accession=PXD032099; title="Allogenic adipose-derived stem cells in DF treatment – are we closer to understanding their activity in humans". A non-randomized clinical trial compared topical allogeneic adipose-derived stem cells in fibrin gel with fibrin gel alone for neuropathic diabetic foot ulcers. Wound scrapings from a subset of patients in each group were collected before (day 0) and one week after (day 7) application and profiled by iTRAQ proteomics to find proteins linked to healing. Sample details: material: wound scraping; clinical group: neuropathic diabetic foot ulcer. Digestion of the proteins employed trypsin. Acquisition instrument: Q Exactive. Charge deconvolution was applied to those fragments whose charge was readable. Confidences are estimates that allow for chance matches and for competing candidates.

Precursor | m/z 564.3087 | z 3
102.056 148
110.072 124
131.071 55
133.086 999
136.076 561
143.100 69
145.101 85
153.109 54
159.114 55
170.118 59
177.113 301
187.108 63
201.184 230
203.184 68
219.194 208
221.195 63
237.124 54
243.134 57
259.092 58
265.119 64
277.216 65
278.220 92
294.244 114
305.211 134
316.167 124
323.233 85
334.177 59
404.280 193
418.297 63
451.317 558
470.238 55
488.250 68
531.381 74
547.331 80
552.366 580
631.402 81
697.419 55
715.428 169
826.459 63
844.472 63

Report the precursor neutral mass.
From (m/z − 1.00728) × 3 we get 1689.904 Da.

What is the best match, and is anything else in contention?
VSFLSALEEYTK[iTRAQ8plex] - 0.99

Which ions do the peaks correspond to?
y1 451.317
y2 552.366
y3 715.428
y4 844.472
b2 187.108
b3 334.177
y3-H2O 697.419
y4-H2O 826.459
b3-H2O 316.167
a2 159.114
imm. E 102.056
imm. Y 136.076
whole tag 305.211

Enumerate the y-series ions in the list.
y1, y2, y3 and y4.